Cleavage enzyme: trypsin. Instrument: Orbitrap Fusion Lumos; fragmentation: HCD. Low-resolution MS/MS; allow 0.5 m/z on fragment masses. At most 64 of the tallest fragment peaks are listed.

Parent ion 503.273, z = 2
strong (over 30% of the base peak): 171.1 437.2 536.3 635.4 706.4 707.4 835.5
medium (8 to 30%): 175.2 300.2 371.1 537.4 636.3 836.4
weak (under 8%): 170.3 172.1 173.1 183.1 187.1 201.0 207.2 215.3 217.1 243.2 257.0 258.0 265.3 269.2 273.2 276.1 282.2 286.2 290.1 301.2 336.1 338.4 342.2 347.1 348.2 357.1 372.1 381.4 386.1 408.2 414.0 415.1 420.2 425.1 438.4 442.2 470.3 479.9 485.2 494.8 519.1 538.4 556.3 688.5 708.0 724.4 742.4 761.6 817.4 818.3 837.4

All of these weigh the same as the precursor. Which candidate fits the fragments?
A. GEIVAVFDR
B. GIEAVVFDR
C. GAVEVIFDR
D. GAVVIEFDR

It's B: GIEAVVFDR.

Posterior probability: 0.99
Ion assignments: {"y1+": 175.2, "y2+": 290.1, "y3+": 437.2, "y4+": 536.3, "y5+": 635.4, "y6+": 706.4, "y7+": 835.5, "b2+": 171.1, "b3+": 300.2, "b4+": 371.1, "b5+": 470.3, "y3-NH3+": 420.2, "y7-H2O+": 817.4, "b3-H2O+": 282.2, "b4+ isotope": 372.1, "y3+ isotope": 438.4, "y4+ isotope": 537.4, "y5+ isotope": 636.3, "y6+ isotope": 707.4, "y7+ isotope": 836.4}